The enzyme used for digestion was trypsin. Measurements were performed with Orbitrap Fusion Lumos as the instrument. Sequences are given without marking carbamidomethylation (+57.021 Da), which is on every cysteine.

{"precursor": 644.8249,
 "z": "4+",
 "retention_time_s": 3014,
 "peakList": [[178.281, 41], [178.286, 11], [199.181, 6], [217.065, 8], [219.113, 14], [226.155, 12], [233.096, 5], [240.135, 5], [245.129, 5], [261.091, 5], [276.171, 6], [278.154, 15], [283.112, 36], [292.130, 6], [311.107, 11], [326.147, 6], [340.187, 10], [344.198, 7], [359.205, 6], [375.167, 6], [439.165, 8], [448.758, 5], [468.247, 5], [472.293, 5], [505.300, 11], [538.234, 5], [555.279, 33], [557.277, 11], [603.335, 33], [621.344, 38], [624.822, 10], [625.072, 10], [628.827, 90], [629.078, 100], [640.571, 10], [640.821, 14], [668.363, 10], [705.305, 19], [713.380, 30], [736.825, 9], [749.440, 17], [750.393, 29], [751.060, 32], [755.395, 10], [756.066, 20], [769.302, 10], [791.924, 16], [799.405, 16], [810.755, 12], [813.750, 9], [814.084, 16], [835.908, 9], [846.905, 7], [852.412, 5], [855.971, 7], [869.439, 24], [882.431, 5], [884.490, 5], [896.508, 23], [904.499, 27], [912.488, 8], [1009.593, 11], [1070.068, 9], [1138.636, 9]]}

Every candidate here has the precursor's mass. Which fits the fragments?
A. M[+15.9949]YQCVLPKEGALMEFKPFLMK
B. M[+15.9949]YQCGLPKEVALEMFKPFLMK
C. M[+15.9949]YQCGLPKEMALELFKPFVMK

Chosen: C (M[+15.9949]YQCGLPKEMALELFKPFVMK). For the b and y ions, the match counts are 5 for A, 10 for B and 17 for C.

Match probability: 99%
Peaks accounted for:
| m/z | ion |
|---|---|
| 278.15 | y2 |
| 621.34 | y5 |
| 749.44 | y6 |
| 896.51 | y7 |
| 448.76 | y7++ |
| 1009.59 | y8 |
| 505.30 | y8++ |
| 1138.64 | y9 |
| 791.92 | y13++ |
| 855.97 | y14++ |
| 904.50 | y15++ |
| 603.34 | y15+++ |
| 713.38 | y18+++ |
| 756.07 | y19+++ |
| 311.11 | b2 |
| 439.17 | b3 |
| 769.30 | b6 |
| 375.17 | b3-CH4SO |
| 705.31 | b6-CH4SO |
| 283.11 | a2 |
| 628.83 | precursor-CH4SO++++ |
| 640.57 | precursor-NH3++++ |
| 344.20 | PFV internal |
| 472.29 | KPFV internal |
| 557.28 | PKEMA internal |
| 629.08 | precursor-CH4SO++++ iso1 |
| 640.82 | precursor-NH3++++ iso1 |